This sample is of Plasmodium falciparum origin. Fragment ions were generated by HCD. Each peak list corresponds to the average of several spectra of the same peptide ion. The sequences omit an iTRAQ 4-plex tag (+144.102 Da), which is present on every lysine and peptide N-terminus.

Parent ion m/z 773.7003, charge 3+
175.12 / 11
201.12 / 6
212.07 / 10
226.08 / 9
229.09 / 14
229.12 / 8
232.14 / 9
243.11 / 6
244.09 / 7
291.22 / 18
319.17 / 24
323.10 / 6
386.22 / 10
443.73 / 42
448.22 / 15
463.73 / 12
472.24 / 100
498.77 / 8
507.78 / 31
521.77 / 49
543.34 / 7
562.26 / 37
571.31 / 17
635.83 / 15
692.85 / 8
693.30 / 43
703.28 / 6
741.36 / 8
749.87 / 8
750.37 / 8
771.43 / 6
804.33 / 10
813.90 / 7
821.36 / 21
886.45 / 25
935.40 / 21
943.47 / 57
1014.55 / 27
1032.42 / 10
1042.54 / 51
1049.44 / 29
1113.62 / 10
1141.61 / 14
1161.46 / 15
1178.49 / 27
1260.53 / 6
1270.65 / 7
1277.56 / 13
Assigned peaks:
ion	m/z
y1 +R	175.12
y2 +G	232.14
y3 +S	319.17
y4 +E	448.22
y5 +N	562.26
y6 +M	693.30
y7 +Q	821.36
y8 +N	935.40
y9 +N	1049.44
y10 +E	1178.49
y11 +V	1277.56
b3 +RIE	543.34
b5 +NN	771.43
b5++	386.22
b6 +D	886.45
b6++	443.73
b7 +G	943.47
b7++	472.24
b8 +V	1042.54
b8++	521.77
b9 +V	1141.61
b9++	571.31
b10 +E	1270.65
b10++	635.83
b11++ +N	692.85
b12++ +N	749.87
b13++ +Q	813.90
y7-NH3	804.33
y9-NH3	1032.42
y10-NH3	1161.46
y11-NH3	1260.53
b7-NH3++	463.73
b12-NH3++	741.36
a8	1014.55
a9	1113.62
VE-CO internal	201.12
EN-H2O internal	226.08
NN internal	229.09
VE internal	229.12
NQ internal	243.11
EN internal	244.09
b12++ isotope	750.37
Candidate peptides: {"RIENNDGVVENNQMNESGR": "99%"}
Elemental formula: C88[13C]3H151N32[15N]O36S; Monoisotopic mass: 2318.0791 Da; Explained intensity: 91%; Residues whose order the peaks leave open: R1-E3